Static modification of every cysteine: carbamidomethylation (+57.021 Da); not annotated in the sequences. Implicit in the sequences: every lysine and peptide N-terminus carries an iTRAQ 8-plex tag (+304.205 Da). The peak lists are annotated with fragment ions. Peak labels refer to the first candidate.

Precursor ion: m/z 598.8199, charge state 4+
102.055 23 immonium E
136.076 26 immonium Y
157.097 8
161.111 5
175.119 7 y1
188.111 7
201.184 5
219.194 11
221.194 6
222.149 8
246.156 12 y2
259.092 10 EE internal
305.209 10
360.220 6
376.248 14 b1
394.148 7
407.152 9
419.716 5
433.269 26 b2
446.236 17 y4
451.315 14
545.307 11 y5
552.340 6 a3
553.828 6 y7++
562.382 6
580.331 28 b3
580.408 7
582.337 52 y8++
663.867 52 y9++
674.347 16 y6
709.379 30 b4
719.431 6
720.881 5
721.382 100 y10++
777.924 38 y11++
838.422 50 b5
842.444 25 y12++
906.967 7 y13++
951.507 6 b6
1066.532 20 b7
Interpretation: AGFEELDYGKEVAEAR
Estimated probability: 0.99
Modifications: only the fixed ones
Calculated mass: 2391.2532 Da
Matched intensity: 82%
Backbone bonds with an ion: 14 of 15
Source protein: Uncharacterized protein (PTTT1_LOCUS34483, A0A8J9T7V8)
Order not shown by the fragments: A13-E14

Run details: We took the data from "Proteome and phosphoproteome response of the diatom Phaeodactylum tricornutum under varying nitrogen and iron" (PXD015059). The biological source of the sample is Phaeodactylum tricornutum. Sample details: material: cells. For digestion, trypsin was used. What were the spectra measured on? LTQ Orbitrap Velos.